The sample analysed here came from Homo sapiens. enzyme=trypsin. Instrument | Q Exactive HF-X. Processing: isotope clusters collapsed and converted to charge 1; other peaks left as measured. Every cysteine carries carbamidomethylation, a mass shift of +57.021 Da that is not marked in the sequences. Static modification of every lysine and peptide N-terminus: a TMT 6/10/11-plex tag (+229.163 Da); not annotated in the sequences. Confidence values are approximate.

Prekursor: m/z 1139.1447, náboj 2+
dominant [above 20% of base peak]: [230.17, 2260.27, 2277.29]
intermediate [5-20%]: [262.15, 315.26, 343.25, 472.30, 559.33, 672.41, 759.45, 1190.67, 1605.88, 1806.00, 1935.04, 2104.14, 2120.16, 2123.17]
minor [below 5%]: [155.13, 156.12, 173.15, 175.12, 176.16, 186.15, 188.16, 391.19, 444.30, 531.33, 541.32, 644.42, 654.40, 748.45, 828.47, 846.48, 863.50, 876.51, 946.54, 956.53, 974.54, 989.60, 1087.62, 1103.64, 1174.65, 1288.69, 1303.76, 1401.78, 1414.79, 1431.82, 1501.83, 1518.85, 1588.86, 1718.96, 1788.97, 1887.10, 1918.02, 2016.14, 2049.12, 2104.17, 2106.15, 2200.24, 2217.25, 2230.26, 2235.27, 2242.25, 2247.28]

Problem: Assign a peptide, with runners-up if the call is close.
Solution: IESLSSQLSNLQKESR
Confidence: 99%

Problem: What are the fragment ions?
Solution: 2277.29 precursor, 230.17 intact tag, 472.30 b2, 343.25 b1, 315.26 a1, 559.33 b3, 262.15 y2, 1605.88 y12, 1806.00 y14, 672.41 b4, 1935.04 y15, 1190.67 y8, 759.45 b5, 175.12 y1, 974.54 b7, 1087.62 b8, 1518.85 y11, 1303.76 y9, 644.42 a4, 444.30 a2, 2016.14 b14, 1174.65 b9, 1431.82 y10, 531.33 a3, 748.45 y4, 846.48 b6, 1718.96 y13, 1103.64 y7, 876.51 y5, 391.19 y3, 1918.02 y15-NH3, 989.60 y6, 956.53 b7-H2O, 1288.69 b10, 828.47 b6-H2O, 946.54 a7, 1588.86 y12-NH3, 541.32 b3-H2O, 654.40 b4-H2O, 1401.78 b11, 1887.10 b13, 1788.97 y14-NH3, 1414.79 y10-NH3, 1501.83 y11-NH3